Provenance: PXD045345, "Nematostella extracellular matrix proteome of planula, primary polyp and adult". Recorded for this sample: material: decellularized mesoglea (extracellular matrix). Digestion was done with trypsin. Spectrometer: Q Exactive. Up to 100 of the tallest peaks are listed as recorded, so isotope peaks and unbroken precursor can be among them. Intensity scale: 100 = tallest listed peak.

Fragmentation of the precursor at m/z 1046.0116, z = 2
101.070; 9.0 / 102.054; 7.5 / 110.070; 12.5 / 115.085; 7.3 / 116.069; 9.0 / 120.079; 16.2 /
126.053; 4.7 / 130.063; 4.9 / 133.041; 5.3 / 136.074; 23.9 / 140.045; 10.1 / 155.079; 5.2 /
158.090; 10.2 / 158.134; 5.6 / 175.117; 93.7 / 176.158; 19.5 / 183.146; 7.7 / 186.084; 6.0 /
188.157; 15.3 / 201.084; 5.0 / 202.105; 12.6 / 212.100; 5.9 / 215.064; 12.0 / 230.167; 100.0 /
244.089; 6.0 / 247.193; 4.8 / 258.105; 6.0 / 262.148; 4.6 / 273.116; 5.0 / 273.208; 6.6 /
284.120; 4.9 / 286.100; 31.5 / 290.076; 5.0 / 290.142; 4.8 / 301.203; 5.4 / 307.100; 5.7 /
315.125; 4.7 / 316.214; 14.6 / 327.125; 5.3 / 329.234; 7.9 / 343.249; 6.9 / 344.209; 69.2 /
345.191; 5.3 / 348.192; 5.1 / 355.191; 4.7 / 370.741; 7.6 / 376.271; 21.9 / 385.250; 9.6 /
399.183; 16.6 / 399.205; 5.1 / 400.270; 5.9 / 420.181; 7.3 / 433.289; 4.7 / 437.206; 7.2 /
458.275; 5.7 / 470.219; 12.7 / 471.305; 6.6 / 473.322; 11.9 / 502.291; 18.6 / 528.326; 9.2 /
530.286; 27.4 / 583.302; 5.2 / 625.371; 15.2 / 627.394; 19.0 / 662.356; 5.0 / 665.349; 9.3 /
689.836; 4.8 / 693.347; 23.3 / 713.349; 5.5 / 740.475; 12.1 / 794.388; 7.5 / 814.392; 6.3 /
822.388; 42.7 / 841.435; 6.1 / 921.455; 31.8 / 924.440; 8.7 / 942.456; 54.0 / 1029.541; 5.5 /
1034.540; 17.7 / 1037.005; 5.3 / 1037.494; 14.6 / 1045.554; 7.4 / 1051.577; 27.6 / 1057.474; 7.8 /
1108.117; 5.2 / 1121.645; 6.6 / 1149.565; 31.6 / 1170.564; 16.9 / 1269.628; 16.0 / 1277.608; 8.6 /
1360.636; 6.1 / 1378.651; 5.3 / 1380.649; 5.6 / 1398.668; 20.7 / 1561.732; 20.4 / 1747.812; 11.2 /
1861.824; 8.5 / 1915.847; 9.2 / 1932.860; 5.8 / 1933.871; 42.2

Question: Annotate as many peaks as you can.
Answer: y1 175.117; y2 290.142; y3 437.206; y5 713.349; y6 814.392; y7 942.456; y8 1057.474; y9 1170.564; y10 1269.628; y11 1398.668; y12 1561.732; y13 1747.812; b1 344.209; b2 530.286; b3 693.347; b4 822.388; b5 921.455; b6 1034.540; b7 1149.565; y1-NH3 158.090; y2-NH3 273.116; y3-NH3 420.181; y7-H2O 924.440; a1 316.214; a2 502.291; a3 665.349; a4 794.388; prec-H2O^2+ 1037.005; prec-NH3^2+ 1037.494; internal DQ 244.089; immonium Q 101.070; immonium E 102.054; immonium F 120.079; immonium Y 136.074; cleaved tag 230.167

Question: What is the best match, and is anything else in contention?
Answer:
1) (+229.16)-NWYEVLDQTYLFDR | 0.90

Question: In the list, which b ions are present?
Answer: b1, b2, b3, b4, b5, b6 and b7.

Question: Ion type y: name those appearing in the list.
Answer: y1, y2, y3, y5, y6, y7, y8, y9, y10, y11, y12 and y13.

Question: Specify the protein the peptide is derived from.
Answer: Nardilysin (NEMVEDRAFT_v1g194611, A7SXQ6), residues 842 to 855.

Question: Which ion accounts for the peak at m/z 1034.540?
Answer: What appears at m/z 1034.540 is b6, namely the first 6 residues (NWYEVL), charge 1+.